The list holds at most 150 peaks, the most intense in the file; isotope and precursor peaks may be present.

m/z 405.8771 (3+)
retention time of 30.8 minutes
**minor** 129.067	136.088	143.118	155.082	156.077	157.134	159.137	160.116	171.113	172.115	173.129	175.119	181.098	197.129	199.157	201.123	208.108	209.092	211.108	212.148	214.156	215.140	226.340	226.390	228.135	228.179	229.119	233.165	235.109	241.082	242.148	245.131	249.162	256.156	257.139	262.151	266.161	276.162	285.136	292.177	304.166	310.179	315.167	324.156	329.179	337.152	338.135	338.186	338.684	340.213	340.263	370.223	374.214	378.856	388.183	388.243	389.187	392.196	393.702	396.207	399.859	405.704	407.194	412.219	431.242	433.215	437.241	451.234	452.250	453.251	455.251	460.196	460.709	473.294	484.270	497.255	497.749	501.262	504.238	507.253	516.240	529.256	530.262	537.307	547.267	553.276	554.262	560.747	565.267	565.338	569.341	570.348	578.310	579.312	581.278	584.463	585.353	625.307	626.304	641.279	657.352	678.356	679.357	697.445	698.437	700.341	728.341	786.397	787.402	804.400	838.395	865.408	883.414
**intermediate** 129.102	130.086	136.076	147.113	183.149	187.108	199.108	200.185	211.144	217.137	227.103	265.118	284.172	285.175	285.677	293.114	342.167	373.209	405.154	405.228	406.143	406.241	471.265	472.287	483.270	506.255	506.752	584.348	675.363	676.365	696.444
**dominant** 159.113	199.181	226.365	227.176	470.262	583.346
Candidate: SVQPEPFFHK
Confidence: 0.99
Not ruled out: n/a
PTMs: none
Intensity explained: 21%
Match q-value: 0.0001
Order not shown by the fragments: S1-V2
Peak labels:
- a2, 159.11
- y5, 675.36
- y1, 147.11
- y1-18, 129.10
- b2, 187.11
- y8-18^2+, 506.26
- y2, 284.17
- y5 isotope, 676.37
- y1-17, 130.09
- y8-18^2+ isotope, 506.75
- y3, 431.24
- y6-18, 786.40
- y2-18, 266.16
- y4, 578.31
- b3, 315.17
- y5^2+, 338.19
- PFFH internal, 529.26
- a2 isotope, 160.12
- PEP internal, 324.16
- PFF internal, 392.20
- y6, 804.40
- y8-18^2+ 2nd isotope, 507.25
- y6-18^2+, 393.70
- y6-18 isotope, 787.40
- b4, 412.22
- y7^2+, 451.23
- PFFH internal isotope, 530.26
- y4 isotope, 579.31
Likely interfering peptide: IILPPEK [z=2] - b2 227.18, b3 340.26, y3 373.21, y4 470.26, y5 583.35

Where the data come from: The analysed material came from Homo sapiens. The sample: strain: MCF7; material: cells; extract: pan-14-3-3 immunoprecipitation. Digestion of the proteins employed trypsin. Acquired on Orbitrap Exploris 480 with HCD.